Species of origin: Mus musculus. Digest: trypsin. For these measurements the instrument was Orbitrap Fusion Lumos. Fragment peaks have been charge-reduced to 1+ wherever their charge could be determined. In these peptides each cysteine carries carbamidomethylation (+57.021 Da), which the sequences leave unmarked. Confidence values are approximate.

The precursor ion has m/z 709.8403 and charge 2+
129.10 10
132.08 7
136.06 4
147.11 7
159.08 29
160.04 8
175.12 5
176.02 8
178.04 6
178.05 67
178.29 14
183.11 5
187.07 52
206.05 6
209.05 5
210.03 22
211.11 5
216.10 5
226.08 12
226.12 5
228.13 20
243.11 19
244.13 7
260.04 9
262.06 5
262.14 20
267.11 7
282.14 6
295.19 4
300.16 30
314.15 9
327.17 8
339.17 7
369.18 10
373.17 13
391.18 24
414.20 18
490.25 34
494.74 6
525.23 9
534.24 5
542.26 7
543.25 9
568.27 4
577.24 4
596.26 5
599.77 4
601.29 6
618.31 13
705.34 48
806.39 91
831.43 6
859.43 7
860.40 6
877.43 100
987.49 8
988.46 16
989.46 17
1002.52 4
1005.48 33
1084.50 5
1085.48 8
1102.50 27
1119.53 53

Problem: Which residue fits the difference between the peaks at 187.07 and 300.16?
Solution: That is a gap of 113.09, so it matches leucine or isoleucine (L/I) (residue mass 113.08).

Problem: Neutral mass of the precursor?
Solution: The neutral mass is 1417.666 Da, from (m/z − 1.00728) × 2.

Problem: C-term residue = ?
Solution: It is lysine (K).

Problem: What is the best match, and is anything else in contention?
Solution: DALNQATSQVES(fo)K - 90%

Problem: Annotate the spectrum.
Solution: y1 at 147.11 | y2 at 262.14 | y3 at 391.18 | y4 at 490.25 | y5 at 618.31 | y6 at 705.34 | y7 at 806.39 | y8 at 877.43 | y9 at 1005.48 | y10 at 1119.53 | b2 at 187.07 | b3 at 300.16 | b4 at 414.20 | b5 at 542.26 | y1-H2O at 129.10 | y2-H2O at 244.13 | y3-H2O at 373.17 | y5-NH3 at 601.29 | y8-NH3 at 860.40 | y9-NH3 at 988.46 | y10-NH3 at 1102.50 | b3-H2O at 282.14 | b5-NH3 at 525.23 | b6-NH3 at 596.26 | a2 at 159.08 | int(SQ) at 216.10 | int(LN) at 228.13 | int(NQ) at 243.11 | int(NQA) at 314.15 | y9-NH3 M+1 at 989.46